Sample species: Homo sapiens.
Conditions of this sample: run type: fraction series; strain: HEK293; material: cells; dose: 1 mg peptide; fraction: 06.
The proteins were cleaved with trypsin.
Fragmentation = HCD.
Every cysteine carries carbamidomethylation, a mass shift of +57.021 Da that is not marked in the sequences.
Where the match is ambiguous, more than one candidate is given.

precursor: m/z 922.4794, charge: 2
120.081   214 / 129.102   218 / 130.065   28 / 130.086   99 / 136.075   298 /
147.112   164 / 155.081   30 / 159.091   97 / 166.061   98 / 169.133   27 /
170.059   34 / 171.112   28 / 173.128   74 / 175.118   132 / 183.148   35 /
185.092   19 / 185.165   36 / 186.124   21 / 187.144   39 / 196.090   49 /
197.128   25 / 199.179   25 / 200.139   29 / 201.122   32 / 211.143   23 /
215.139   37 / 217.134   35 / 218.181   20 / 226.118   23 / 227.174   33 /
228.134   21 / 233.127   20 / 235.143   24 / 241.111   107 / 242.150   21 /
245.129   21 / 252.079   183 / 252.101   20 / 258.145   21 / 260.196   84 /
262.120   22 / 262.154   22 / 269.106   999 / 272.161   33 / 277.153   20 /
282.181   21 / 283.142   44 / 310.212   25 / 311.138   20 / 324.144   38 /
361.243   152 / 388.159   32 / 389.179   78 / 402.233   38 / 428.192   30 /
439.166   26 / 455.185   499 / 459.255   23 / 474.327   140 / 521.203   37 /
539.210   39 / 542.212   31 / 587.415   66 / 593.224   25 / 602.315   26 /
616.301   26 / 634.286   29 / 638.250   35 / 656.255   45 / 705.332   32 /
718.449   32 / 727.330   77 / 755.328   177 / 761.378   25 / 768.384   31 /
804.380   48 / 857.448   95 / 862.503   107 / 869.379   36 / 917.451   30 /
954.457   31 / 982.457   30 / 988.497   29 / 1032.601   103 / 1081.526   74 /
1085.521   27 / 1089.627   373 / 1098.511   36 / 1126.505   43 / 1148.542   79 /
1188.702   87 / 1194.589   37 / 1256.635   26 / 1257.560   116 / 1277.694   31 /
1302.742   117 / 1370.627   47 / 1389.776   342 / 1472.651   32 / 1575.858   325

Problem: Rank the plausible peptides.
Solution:
- MHWSNVGGLSGMILTLK (high)

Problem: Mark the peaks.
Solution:
129.102,y_1-H2O
130.086,y_1-NH3
147.112,y_1
159.091,imm. W
171.112,internal GL
173.128,internal LS-CO
187.144,internal LT-CO
197.128,internal LT-H2O
199.179,internal IL-CO
201.122,internal LS
215.139,internal LT
227.174,internal IL
228.134,internal GGL
241.111,a_2
245.129,internal MI
258.145,internal GLS
260.196,y_2
269.106,b_2
324.144,internal HW
361.243,y_3
388.159,internal WSN
455.185,b_3
474.327,y_4
542.212,b_4
587.415,y_5
638.250,b_5-H2O
656.255,b_5
718.449,y_6
727.330,a_6
755.328,b_6
862.503,y_8
869.379,b_8
954.457,a_9
982.457,b_9
1032.601,y_10
1089.627,y_11
1098.511,a_11
1126.505,b_11
1188.702,y_12
1257.560,b_12
1302.742,y_13
1370.627,b_13
1389.776,y_14
1575.858,y_15

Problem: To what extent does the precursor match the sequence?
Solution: The calculated m/z comes out at 922.4815, for an error of -2.3 ppm.

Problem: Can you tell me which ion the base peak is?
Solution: m/z 269.106 corresponds to b_2, i.e. the first 2 residues (MH), charge 1+.

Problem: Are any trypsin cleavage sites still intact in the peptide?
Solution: The peptide contains none.

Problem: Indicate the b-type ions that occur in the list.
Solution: b2, b3, b4, b5, b6, b8, b9, b11, b12 and b13.